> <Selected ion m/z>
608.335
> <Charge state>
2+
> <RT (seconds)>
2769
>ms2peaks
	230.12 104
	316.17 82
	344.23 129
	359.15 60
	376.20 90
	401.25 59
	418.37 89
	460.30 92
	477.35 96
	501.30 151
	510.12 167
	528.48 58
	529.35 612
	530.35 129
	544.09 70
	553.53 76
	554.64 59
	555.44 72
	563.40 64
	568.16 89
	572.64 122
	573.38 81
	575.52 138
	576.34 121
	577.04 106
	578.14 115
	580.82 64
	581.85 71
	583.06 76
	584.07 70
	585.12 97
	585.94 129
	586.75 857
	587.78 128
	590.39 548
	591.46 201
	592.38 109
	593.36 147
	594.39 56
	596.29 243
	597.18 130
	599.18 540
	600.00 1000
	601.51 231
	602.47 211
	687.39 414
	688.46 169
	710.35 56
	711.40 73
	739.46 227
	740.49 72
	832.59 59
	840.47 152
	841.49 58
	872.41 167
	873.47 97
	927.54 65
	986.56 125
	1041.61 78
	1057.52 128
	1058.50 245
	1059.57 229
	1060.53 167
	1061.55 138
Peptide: (tmt)-NGQPITSGGR
Probability: 99%
Other candidates: none
Modifications: a TMT 6/10/11-plex tag on the N-terminus; Calculated monoisotopic mass: 1214.6570 Da; Matched intensity: 40%; Bonds covered: 8 of 9; From protein: Myosin light chain kinase, smooth muscle (MYLK, Q15746); Protein positions: 69-78
Fragment annotation: 316.17: a1, 344.23: b1, 359.15: y4-NH3, 376.20: y4, 401.25: b2, 477.35: y5, 501.30: a3, 529.35: b3, 530.35: b3 M+1, 590.39: y6, 591.46: y6 M+1, 599.18: precursor-H2O 2+, 687.39: y7, 688.46: y7 M+1, 711.40: a5, 739.46: b5, 740.49: b5 M+1, 840.47: b6, 841.49: b6 M+1, 872.41: y9, 873.47: y9 M+1, 927.54: b7, 1041.61: b9

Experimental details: The sample derives from Homo sapiens. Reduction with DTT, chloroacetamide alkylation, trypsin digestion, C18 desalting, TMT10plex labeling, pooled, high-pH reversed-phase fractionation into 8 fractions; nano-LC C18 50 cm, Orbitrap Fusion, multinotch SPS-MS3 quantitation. Peptides were generated by digestion with trypsin. Spectra were recorded on Orbitrap Fusion using CID fragmentation. MS2 resolution: low (0.5 m/z tolerance).